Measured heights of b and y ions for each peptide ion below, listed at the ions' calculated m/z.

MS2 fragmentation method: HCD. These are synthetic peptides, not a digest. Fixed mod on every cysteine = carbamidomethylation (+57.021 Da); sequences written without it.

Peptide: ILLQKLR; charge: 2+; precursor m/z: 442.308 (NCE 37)
[
175.1190	22 y1
227.1754	25 b2
272.6819	2 y4++
288.2030	8 y2
329.2239	9 y5++
385.7660	7 y6++
416.2980	24 y3
544.3566	51 y4
596.4130	1 b5
657.4406	100 y5
770.5247	32 y6
]

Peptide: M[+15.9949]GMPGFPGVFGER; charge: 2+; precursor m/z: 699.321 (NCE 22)
[
205.0641	17 b2
336.1046	62 b3
361.1830	2 y3
508.2514	3 y4
531.7720	15 y10++
597.2922	5 y11++
637.2473	15 b6
761.3940	26 y7
890.3899	2 b9
908.4625	2 y8
965.4839	3 y9
1062.5367	100 y10
]

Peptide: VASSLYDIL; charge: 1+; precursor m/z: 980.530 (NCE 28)
[
171.1128	9 b2
245.1860	11 y2
258.1448	9 b3
345.1768	13 b4
360.2129	2 y3
458.2609	54 b5
523.2762	9 y4
621.3243	20 b6
636.3603	2 y5
736.3512	100 b7
849.4352	24 b8
]

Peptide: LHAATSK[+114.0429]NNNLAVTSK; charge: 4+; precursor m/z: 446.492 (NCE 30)
[
147.1128	23 y1
168.0999	2 y3++
217.6341	6 y4++
234.1448	43 y2
251.1503	53 b2
253.1527	2 y5++
322.1874	21 b3
335.1925	69 y3
389.1951	5 b10+++
393.2245	15 b4
401.5544	2 y10+++
412.2247	4 b7++
434.2609	68 y4
469.2462	6 b8++
494.2722	12 b5
505.2980	100 y5
517.2742	5 b14+++
526.2676	15 b9++
581.3042	8 b6
583.2891	24 b10++
618.3821	10 y6
639.8311	5 b11++
675.3497	3 b12++
823.4421	4 b7
937.4850	3 b8
]

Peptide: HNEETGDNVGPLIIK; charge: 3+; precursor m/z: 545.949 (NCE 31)
[
147.1128	14 y1
252.1091	14 b2
260.1969	19 y2
292.2125	8 y5++
306.1246	3 b5++
320.7232	2 y6++
370.2574	1 y7++
373.2809	10 y3
381.1517	9 b3
392.1488	1 b7++
449.1703	3 b8++
486.3650	4 y4
498.7045	7 b9++
510.1943	25 b4
527.2152	1 b10++
583.4178	27 y5
611.2420	12 b5
640.4392	100 y6
668.2634	10 b6
739.5076	11 y7
783.2904	29 b7
853.5505	4 y8
897.3333	49 b8
996.4017	2 b9
1053.4232	3 b10
]

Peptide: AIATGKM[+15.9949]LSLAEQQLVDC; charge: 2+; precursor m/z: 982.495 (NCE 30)
[
179.0485	55 y1
185.1284	26 b2
256.1656	15 b3
294.0754	100 y2
357.2133	13 b4
393.1439	30 y3
414.2347	6 b5
501.7863	8 b10++
506.2279	16 y4
537.3048	20 b11++
542.3297	11 b6
601.8261	21 b12++
634.2865	16 y5
665.8554	23 b13++
689.3651	16 b7
729.8847	80 b14++
762.3451	10 y6
786.4267	47 b15++
802.4492	34 b8
889.4811	26 b9
1002.5652	39 b10
1073.6023	39 b11
1202.6449	37 b12
1330.7035	19 b13
1458.7621	14 b14
1571.8462	11 b15
]

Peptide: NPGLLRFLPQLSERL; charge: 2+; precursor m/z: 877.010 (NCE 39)
[
132.1019	5 y1
212.1030	64 b2
269.1244	48 b3
288.2030	39 y2
382.2085	24 b4
399.7347	5 b7++
417.2456	6 y3
456.2767	8 b8++
495.2926	8 b5
504.2776	15 y4
504.8031	5 b9++
551.8164	3 y9++
568.8324	6 b10++
617.3617	14 y5
625.3744	2 b11++
629.8669	5 y10++
651.3937	21 b6
686.4090	8 y11++
742.9510	5 y12++
745.4203	3 y6
771.4617	8 y13++
798.4621	15 b7
811.4623	48 b14++
819.9882	11 y14++
842.4730	100 y7
911.5461	47 b8
955.5571	29 y8
1008.5989	3 b9
1102.6255	44 y9
1136.6575	21 b10
1249.7416	8 b11
1336.7736	8 b12
1465.8162	14 b13
]

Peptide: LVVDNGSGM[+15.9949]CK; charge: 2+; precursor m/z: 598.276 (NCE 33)
[
147.1128	4 y1
213.1598	100 b2
307.1435	30 y2
312.2282	4 b3
385.1520	1 y7++
427.2551	2 b4
454.1789	9 y3
492.1997	1 y9++
511.2003	23 y4
598.2324	16 y5
655.2538	31 y6
769.2968	40 y7
884.3237	60 y8
983.3921	60 y9
1082.4604	5 y10
]

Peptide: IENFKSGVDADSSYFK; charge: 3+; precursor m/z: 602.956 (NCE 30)
[
147.1128	27 y1
243.1339	90 b2
294.1812	29 y2
457.2445	15 y3
531.2667	7 b10++
544.2766	16 y4
631.3086	46 y5
652.3119	6 y12++
725.8461	8 y13++
746.3356	61 y6
776.3937	16 b7
782.8676	41 y14++
817.3727	42 y7
847.3889	10 y15++
875.4622	6 b8
932.3996	100 y8
990.4891	11 b9
1031.4680	8 y9
1088.4895	26 y10
1175.5215	61 y11
]

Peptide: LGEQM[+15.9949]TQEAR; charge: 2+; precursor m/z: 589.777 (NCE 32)
[
171.1128	46 b2
175.1190	30 y1
246.1561	71 y2
300.1554	32 b3
302.6561	2 y5++
375.1987	52 y3
376.1738	4 y6++
428.2140	16 b4
440.2031	36 y7++
503.2572	46 y4
504.7244	10 y8++
533.2351	22 y9++
575.2494	6 b5
604.3049	100 y5
676.2971	3 b6
751.3403	84 y6
804.3557	3 b7
879.3989	55 y7
933.3982	5 b8
1008.4415	12 y8
1065.4629	57 y9
]

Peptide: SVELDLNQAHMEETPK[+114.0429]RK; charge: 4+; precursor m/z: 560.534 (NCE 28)
[
147.1128	7 y1
187.1077	77 b2
316.1503	24 b3
321.7059	11 y4++
372.2298	14 y5++
436.7511	4 y6++
501.2724	3 y7++
528.2633	30 y12+++
554.2751	6 b10++
565.9580	33 y13+++
566.7926	12 y8++
604.3004	65 y14+++
635.3221	33 y9++
641.9950	50 y15+++
670.8406	49 y10++
685.0092	46 y16+++
734.8699	29 y11++
743.4523	4 y5
791.8914	93 y12++
848.4334	41 y13++
872.4948	4 y6
905.9468	100 y14++
962.4889	7 y15++
968.9571	4 b16++
1132.5779	4 y8
]

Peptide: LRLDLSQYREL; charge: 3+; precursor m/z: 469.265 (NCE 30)
[
249.6554	13 b4++
270.1924	5 b2
349.7134	11 b6++
417.2456	17 y3
498.3035	100 b4
580.3090	89 y4
611.3875	67 b5
637.8462	7 b10++
698.4196	11 b6
708.3675	47 y5
795.3995	18 y6
826.4781	7 b7
]

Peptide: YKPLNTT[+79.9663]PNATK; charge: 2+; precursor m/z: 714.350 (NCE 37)
[
147.1128	29 y1
248.1605	12 y2
292.1656	23 b2
319.1976	11 y3
433.2405	4 y4
530.2933	100 y5
568.7710	14 y10++
812.3550	6 y7
926.3979	15 y8
1136.5348	17 y10
]